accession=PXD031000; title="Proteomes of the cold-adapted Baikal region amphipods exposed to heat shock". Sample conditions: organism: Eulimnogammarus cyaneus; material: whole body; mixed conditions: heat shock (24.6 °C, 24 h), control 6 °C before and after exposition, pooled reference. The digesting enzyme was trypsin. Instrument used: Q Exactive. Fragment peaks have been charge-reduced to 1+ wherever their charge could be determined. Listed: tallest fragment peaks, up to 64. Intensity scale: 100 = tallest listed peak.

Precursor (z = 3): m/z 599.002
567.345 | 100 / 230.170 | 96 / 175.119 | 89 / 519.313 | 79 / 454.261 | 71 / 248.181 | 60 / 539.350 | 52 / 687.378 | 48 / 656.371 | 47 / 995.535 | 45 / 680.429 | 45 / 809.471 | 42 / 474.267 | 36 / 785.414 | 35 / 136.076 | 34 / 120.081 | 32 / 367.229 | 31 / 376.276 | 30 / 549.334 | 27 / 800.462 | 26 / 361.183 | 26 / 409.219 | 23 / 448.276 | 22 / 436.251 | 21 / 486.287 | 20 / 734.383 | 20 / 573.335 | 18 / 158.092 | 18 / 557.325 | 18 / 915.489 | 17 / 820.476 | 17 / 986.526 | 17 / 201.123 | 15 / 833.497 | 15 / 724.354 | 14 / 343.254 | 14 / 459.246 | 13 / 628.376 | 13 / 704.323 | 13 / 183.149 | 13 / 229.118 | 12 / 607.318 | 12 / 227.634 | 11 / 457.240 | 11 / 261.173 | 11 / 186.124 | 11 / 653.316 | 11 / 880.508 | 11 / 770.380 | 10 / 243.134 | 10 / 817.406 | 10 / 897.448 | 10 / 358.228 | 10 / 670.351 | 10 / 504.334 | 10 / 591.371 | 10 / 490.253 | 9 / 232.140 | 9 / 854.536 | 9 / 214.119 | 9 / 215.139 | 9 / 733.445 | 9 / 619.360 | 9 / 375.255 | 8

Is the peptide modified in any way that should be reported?
Yes, specifically a TMT 6/10/11-plex tag on the N-terminus.

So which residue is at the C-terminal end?
R, arginine.

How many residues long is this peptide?
A total of 14 residues.

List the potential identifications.
(+229.16)-HSLLEADINVLGER
Certainty: almost certain, 99%

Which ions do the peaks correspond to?
175.119 y1, 361.183 y3, 474.267 y4, 573.335 y5, 687.378 y6, 800.462 y7, 915.489 y8, 986.526 y9, 367.229 b1, 454.261 b2, 227.634 b2++, 567.345 b3, 680.429 b4, 809.471 b5, 880.508 b6, 995.535 b7, 158.092 y1-NH3, 457.240 y4-NH3, 670.351 y6-NH3, 436.251 b2-H2O, 549.334 b3-H2O, 539.350 a3, 186.124 int NV-CO, 201.123 int SL, 214.119 int NV, 215.139 int LE-CO, 229.118 int DI, 243.134 int LE, 230.170 whole tag